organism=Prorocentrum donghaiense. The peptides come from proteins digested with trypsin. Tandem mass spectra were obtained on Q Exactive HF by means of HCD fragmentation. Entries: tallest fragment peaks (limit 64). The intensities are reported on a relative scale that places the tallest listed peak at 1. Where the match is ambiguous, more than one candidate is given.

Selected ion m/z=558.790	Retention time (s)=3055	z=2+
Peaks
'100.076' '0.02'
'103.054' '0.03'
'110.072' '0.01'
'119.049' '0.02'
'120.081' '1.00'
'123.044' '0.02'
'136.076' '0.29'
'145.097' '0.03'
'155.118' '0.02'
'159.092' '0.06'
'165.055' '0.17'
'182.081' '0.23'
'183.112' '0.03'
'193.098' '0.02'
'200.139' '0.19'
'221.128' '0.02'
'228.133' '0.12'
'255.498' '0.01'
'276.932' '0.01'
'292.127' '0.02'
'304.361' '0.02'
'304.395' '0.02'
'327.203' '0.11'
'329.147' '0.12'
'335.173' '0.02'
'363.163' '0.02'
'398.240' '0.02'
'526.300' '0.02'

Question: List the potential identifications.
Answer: NLVAAGYVFY
Chance of being right: 0.99

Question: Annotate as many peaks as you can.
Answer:
  120.081 F immonium
  136.076 Y immonium
  182.081 y1
  200.139 a2
  228.133 b2
  292.127 int AGY
  327.203 b3
  329.147 y2
  363.163 int AAGY
  398.240 b4
  526.300 b6

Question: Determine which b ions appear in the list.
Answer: b2, b3, b4 and b6.

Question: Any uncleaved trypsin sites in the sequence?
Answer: No.

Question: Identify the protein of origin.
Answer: fructose-bisphosphatase (PCOR1329_LOCUS48427, A0ABN9UGV3, Prorocentrum cordatum), residues 226 to 235; the same sequence is also encoded elsewhere (other genes: 1).